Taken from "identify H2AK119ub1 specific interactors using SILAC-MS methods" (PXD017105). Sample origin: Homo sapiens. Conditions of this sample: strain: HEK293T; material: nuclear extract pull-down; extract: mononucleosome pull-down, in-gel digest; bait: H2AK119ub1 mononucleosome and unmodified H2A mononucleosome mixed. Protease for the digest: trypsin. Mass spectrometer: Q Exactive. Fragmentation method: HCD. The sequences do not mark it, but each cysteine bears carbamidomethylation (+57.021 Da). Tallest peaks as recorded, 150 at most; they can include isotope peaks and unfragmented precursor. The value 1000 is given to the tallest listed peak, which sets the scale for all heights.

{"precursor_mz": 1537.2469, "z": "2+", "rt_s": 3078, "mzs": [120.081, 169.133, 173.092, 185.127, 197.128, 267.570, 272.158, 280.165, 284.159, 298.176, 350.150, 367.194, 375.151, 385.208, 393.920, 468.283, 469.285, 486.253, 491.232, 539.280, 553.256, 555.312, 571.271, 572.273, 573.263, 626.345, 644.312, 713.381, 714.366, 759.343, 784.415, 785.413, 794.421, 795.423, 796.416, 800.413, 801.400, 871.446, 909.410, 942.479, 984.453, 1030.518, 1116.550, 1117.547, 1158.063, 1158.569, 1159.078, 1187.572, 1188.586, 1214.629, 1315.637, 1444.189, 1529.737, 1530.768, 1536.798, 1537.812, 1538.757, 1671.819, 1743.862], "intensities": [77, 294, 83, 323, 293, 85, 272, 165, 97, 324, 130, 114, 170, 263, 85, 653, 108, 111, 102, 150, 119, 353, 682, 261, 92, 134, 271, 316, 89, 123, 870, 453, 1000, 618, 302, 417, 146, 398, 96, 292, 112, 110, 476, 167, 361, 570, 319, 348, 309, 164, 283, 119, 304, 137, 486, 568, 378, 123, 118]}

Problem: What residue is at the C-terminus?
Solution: Arginine (R)

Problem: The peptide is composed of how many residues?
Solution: It contains 33 residues.

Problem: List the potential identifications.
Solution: {"TSPVTASDPAGPSYAAATLQASSAASSASPVSR(+10.01)": "99%"}

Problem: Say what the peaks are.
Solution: 169.133 (int(PV-CO)), 173.092 (int(TA)), 185.127 (y1), 197.128 (int(PV)), 272.158 (y2), 280.165 (int(PVT-H2O)), 284.159 (int(SPV)), 298.176 (int(PVT)), 367.194 (b4-H2O), 375.151 (int(TASD)), 385.208 (b4), 468.283 (y4), 469.285 (y4 isotope), 486.253 (b5), 539.280 (b6-H2O), 555.312 (y5), 571.271 (int(PVTASD)), 572.273 (int(PVTASD) isotope), 573.263 (int(PAGPSY)), 626.345 (y6), 644.312 (b7), 713.381 (y7), 759.343 (b8), 800.413 (y8), 871.446 (y9), 909.410 (b10-H2O), 942.479 (y10), 984.453 (b11), 1116.550 (y12), 1117.547 (y12 isotope), 1158.063 (y25^2+), 1158.569 (y25^2+ isotope), 1159.078 (y25^2+ 2nd isotope), 1187.572 (y13), 1315.637 (y14), 1671.819 (y18)

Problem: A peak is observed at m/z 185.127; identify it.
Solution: For m/z 185.127, the assignment is y1: the last residue (R), charge 1+.

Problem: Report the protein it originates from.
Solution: DNA repair protein XRCC1 (XRCC1, P18887), residues 198 to 230.

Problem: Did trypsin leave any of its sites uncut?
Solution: Missed sites: 0.

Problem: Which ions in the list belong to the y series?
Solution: y1, y2, y4, y5, y6, y7, y8, y9, y10, y12, y13, y14, y18 and y25.